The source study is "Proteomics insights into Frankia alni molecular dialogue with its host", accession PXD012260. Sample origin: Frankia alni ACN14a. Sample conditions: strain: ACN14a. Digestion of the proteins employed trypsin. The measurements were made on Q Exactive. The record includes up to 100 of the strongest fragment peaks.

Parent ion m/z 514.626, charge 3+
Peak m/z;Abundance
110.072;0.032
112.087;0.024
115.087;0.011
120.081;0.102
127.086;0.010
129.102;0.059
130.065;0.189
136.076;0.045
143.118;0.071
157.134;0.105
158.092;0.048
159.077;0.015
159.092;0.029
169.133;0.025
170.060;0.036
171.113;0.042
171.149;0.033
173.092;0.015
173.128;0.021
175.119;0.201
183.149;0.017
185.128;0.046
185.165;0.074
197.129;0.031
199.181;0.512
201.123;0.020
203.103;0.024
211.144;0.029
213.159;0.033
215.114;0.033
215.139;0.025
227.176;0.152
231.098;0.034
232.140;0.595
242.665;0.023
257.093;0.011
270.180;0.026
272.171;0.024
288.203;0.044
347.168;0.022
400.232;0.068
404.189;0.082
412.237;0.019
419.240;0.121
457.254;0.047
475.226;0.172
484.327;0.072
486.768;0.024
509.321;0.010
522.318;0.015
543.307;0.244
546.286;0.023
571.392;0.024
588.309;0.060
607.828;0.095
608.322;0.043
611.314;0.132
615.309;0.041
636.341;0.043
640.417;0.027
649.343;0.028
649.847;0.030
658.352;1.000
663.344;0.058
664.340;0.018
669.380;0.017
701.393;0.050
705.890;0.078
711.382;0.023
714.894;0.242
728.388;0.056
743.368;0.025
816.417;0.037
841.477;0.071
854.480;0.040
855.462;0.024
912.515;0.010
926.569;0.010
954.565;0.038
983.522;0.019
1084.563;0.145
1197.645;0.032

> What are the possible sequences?
#1 LLTEIRDLLAGDGR: almost certain

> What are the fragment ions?
* 175.119 = y(1)
* 232.140 = y(2)
* 347.168 = y(3)
* 404.189 = y(4)
* 475.226 = y(5)
* 588.309 = y(6)
* 701.393 = y(7)
* 816.417 = y(8)
* 486.768 = y(9)++
* 543.307 = y(10)++
* 607.828 = y(11)++
* 658.352 = y(12)++
* 714.894 = y(13)++
* 227.176 = b(2)
* 841.477 = b(7)
* 954.565 = b(8)
* 158.092 = y(1)-NH3
* 215.114 = y(2)-NH3
* 649.343 = y(12)-H2O++
* 705.890 = y(13)-H2O++
* 412.237 = b(7)-H2O++
* 199.181 = a(2)
* 926.569 = a(8)
* 157.134 = int(LA-CO)
* 185.128 = int(LA)
* 197.129 = int(LT-H2O)
* 203.103 = int(TE-CO)
* 215.139 = int(LT)
* 231.098 = int(TE)
* 112.087 = immonium R-NH3
* 649.847 = y(12)-H2O++ iso1

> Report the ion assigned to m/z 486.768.
m/z 486.768, ion y(9)++, the last 9 residues (RDLLAGDGR), charge 2+.

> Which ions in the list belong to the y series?
y1, y2, y3, y4, y5, y6, y7, y8, y9, y10, y11, y12 and y13.

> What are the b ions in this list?
b2, b7 and b8.

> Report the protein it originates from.
Large-conductance mechanosensitive channel (mscL, Q0RGA4), residues 128 to 141.